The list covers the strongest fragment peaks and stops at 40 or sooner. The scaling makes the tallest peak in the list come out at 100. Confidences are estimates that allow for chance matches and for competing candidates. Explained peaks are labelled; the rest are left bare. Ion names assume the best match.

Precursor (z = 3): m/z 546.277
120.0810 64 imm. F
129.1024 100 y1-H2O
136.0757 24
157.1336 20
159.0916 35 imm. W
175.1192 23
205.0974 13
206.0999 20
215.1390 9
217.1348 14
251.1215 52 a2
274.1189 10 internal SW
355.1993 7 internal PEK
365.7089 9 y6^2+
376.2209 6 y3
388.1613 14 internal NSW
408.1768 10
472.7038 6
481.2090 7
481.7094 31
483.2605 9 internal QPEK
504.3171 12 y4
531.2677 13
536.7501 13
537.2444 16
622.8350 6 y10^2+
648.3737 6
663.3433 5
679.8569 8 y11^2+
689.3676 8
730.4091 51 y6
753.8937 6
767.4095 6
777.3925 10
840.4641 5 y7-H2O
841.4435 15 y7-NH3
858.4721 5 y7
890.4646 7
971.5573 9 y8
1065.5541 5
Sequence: MFNSWLQPEKQTK
Estimated confidence: high, 99%
Modified residues: none; Calculated mass: 1635.8079 Da; Backbone bonds with an ion: 7 of 12; Measured neutral mass: 1635.809 Da; Residues the ladder does not order: M1-F2, S4-W5, P8-E9, Q11-K13

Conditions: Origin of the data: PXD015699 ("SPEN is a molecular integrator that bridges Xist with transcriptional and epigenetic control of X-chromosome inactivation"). The material is from Mus musculus. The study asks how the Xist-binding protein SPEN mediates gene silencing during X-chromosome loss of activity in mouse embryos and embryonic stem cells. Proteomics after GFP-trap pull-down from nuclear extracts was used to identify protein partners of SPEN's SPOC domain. Sample details: material: nuclear extract; extract: GFP-trap immunoprecipitate. Protease used: trypsin. Spectra were acquired by HCD fragmentation; the instrument was Q Exactive HF-X.